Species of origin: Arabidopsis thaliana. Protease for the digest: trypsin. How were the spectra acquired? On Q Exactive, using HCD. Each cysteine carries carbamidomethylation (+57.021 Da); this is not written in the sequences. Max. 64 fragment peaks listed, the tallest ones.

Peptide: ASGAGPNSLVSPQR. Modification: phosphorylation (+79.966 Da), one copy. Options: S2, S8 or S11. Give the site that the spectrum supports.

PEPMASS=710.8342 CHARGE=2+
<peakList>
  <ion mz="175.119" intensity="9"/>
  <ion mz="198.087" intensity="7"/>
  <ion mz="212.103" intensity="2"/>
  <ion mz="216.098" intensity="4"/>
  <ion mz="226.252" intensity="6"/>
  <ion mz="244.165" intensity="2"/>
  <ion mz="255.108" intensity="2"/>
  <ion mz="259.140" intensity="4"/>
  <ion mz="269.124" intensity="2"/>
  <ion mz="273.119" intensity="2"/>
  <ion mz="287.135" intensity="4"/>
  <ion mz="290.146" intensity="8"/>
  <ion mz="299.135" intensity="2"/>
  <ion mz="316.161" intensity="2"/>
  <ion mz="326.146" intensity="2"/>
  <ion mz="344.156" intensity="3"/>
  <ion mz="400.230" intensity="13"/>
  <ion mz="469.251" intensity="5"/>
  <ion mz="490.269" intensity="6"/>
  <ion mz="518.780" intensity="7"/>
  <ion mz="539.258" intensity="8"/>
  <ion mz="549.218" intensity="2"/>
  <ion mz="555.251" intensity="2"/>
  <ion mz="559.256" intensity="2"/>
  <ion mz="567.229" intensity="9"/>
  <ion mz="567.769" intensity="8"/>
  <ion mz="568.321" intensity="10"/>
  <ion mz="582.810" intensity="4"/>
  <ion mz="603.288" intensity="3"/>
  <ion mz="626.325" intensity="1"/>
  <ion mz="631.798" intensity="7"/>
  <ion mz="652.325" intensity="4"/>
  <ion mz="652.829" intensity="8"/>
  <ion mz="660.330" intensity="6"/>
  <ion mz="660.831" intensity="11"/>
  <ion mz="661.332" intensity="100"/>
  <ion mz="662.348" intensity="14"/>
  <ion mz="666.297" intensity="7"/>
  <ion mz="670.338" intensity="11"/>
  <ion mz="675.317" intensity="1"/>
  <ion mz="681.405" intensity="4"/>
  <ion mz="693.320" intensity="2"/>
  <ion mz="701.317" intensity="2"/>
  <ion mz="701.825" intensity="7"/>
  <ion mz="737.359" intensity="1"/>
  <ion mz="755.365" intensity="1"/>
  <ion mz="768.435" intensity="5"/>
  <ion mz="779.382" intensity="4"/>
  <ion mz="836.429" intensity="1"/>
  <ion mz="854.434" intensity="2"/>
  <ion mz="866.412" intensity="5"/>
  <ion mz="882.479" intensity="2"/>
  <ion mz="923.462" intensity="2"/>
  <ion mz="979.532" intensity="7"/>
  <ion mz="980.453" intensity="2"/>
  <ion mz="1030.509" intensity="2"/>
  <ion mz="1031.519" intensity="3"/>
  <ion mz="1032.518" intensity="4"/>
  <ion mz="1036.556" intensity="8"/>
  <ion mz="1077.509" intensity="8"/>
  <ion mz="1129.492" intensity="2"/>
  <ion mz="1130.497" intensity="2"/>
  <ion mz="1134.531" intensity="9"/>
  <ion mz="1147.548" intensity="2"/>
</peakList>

The ions y4 at 567.229, y6 at 779.382 and b10 at 854.434 fit S11 and not S8. Putting the modification on S11 matches y4 at 567.229, y10 2+ at 567.769 and y10 at 1134.531; putting it on S2 does not. S11 carries the modification: ASGAGPNSLVS[+79.9663]PQR.

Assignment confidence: 99%
Peak labels:
- y1, 175.119
- y3, 400.230
- y4, 567.229
- y5, 666.297
- y6, 779.382
- y7, 866.412
- y8, 980.453
- y9, 1077.509
- y9 2+, 539.258
- y10, 1134.531
- y10 2+, 567.769
- y11 2+, 603.288
- y12 2+, 631.798
- y13 2+, 675.317
- b3, 216.098
- b4, 287.135
- b5, 344.156
- b7, 555.251
- b9, 755.365
- b10, 854.434
- y4-H3PO4, 469.251
- y4-H2O, 549.218
- y5-H3PO4, 568.321
- y6-H3PO4, 681.405
- y7-H3PO4, 768.435
- y8-H3PO4, 882.479
- y9-H3PO4, 979.532
- y9-H3PO4 2+, 490.269
- y10-H3PO4, 1036.556
- y10-H3PO4 2+, 518.780
- y10-NH3 2+, 559.256
- y12-H3PO4 2+, 582.810
- y13-H3PO4 2+, 626.325
- b3-H2O, 198.087
- b4-H2O, 269.124
- b5-H2O, 326.146
- b9-H2O, 737.359
- b10-H2O, 836.429
- b11-H3PO4, 923.462
- a4, 259.140
- a5, 316.161
- parent-H2O 2+, 701.825
- int(PN), 212.103
- int(SGAG), 273.119
- int(PNS), 299.135